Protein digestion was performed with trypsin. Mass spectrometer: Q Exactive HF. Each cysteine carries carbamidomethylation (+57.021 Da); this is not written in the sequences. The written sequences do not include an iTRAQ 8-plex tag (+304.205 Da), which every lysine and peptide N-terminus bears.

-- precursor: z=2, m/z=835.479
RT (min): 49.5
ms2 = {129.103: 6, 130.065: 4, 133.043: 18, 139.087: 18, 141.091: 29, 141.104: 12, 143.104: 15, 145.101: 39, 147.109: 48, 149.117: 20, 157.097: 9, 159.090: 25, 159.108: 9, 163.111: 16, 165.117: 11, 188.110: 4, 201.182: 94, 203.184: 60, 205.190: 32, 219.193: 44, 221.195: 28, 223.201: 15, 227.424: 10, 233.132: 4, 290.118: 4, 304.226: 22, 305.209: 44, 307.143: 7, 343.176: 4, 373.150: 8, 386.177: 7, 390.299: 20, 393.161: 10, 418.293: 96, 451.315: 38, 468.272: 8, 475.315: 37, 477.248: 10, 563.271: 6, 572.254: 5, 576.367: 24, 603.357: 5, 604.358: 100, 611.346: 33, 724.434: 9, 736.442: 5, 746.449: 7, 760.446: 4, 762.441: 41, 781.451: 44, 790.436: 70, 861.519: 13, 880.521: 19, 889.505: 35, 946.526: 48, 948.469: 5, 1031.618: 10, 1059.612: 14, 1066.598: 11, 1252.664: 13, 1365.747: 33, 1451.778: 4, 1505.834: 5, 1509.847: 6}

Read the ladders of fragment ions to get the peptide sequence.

The precursor is at m/z 835.479, its charge is 2+, and its neutral mass is 1668.943 Da.

y series, reading in from the C-terminus, initial value water plus a proton (19.018):
y1 451.315: +432.297 = K(+304.21)
y2 611.346: +160.031 = C(+57.02)
y3 724.434: +113.088 = L/I
y4 781.451: +57.017 = G
y5 880.521: +99.070 = V
y6 1066.598: +186.077 = W
y 1252.664: +186.066 = perhaps W, or A + D, or E + G (order unknown)
Whole peptide (MH+) minus the last y ion: 417.29 = L/I with the terminal +304.21

Take a proton (1.007) as the start and read the b series from the N-terminus:
b1 418.293: +417.286 = L/I with the terminal +304.21
b2 475.315: +57.022 = G
b3 604.358: +129.043 = E
b4 790.436: +186.078 = W
b5 889.505: +99.069 = V
b6 946.526: +57.021 = G
b7 1059.612: +113.086 = L/I
Subtracting water and the last b ion from MH+: 592.33 = perhaps C(+57.02) + K(+304.21) (order unknown)

matched_peptide = LGEWVGLCK; calculated_mass = 1668.948 Da. Caveat: nothing in these steps tells L from I.

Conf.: 0.99
Annotation:
451.32	y_1
611.35	y_2
724.43	y_3
781.45	y_4
880.52	y_5
1066.60	y_6
1252.66	y_8
418.29	b_1
475.32	b_2
604.36	b_3
790.44	b_4
889.51	b_5
946.53	b_6
1059.61	b_7
390.30	a_1
576.37	a_3
762.44	a_4
1031.62	a_7
129.10	int VG-CO
157.10	int VG
343.18	int WVG
373.15	int GEW
133.04	imm. C(cam)
159.09	imm. W
305.21	intact tag